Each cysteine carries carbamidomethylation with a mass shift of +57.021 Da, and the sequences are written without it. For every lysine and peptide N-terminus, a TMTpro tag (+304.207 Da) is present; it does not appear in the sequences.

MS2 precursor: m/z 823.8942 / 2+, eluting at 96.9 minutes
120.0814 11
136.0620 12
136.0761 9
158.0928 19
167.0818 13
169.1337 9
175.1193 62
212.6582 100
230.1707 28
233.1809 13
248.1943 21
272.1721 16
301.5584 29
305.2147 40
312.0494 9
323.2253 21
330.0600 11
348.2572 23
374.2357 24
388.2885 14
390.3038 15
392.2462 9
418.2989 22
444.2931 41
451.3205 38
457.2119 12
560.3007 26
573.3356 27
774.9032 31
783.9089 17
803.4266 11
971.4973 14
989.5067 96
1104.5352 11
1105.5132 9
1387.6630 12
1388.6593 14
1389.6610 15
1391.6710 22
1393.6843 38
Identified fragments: 175.1193 (y1 +R), 444.2931 (y4 +LGV), 573.3356 (y5 +E), 803.4266 (y7 +TE), 989.5067 (y8 +W), 1104.5352 (y9 +D), 158.0928 (y1-NH3), 971.4973 (y8-H2O), 560.3007 (b3-H3PO4), 1105.5132 (b7-H3PO4), 774.9032 (prec-H3PO4²⁺), 305.2147 (whole tag)
Call: S(ph)ADWTEELGVR (99%)
Molecular formula: C62[13C]7H109N16[15N]2O26P; Precursor mass error: +3.9 ppm; Cleavages seen: 6 of 10; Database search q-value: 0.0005; From protein: Formin-2 (Fmn2, Q9JL04); Protein positions: 459-469; Organism: Mus musculus; Measured neutral mass: 1645.774 Da; Order taken from the database: S1-A2, T5-E6, L8-V10

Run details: organism=Mus musculus. Brains lysed, digested, labeled with 16 TMT tags and pooled; basic pH RP fractionation, 95% phosphopeptide enrichment and 5% whole proteome; nano-LC 2.5 h (proteome) or 4 h (phospho) gradient on Q Exactive HF. Proteolysis: trypsin. For these measurements the instrument was Q Exactive HF and fragmentation was done by HCD.